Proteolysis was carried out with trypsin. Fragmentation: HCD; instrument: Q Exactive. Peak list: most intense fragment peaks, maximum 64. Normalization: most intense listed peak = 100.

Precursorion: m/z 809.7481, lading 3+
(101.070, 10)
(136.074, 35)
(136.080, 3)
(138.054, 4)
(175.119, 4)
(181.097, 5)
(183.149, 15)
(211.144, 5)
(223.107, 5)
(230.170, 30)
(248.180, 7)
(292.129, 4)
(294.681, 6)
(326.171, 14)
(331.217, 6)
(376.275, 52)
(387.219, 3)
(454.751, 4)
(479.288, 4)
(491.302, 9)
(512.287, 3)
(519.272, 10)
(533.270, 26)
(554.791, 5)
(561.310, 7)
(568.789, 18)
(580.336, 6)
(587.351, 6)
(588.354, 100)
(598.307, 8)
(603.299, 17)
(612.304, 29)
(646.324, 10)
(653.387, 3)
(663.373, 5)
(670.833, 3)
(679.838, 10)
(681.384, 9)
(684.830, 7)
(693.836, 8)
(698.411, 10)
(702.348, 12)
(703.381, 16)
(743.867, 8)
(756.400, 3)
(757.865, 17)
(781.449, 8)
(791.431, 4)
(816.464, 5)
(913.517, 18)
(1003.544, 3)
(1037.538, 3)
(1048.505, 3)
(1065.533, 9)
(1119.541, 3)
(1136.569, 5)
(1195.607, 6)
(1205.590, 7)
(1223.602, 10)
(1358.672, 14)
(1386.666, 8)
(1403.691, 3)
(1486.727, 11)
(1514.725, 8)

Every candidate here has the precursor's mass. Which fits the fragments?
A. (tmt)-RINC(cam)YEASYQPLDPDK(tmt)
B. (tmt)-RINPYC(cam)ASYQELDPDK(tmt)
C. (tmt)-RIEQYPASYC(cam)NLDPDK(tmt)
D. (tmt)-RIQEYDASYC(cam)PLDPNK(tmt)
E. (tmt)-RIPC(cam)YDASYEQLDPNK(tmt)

A; (tmt)-RINC(cam)YEASYQPLDPDK(tmt).

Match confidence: 99%
Peak annotations: 101.070 [Imm-Q], 136.074 [Imm-Y], 183.149 [PL-CO internal], 211.144 [PL internal], 230.170 [cleaved tag], 292.129 [YQ internal], 294.681 [y3++], 326.171 [PLD internal], 376.275 [y1], 387.219 [b4++], 491.302 [y2], 512.287 [y7-H2O++], 533.270 [b6++], 568.789 [b7++], 588.354 [y3], 603.299 [b8-H2O++], 612.304 [b8++], 684.830 [b9-H2O++], 693.836 [b9++], 703.381 [y4], 756.400 [b4-NH3], 757.865 [b10++], 816.464 [y5], 913.517 [y6], 1037.538 [a6], 1048.505 [b6-NH3], 1065.533 [b6], 1119.541 [b7-NH3], 1136.569 [b7], 1195.607 [a8], 1205.590 [b8-H2O], 1223.602 [b8], 1358.672 [a9], 1386.666 [b9], 1486.727 [a10], 1514.725 [b10]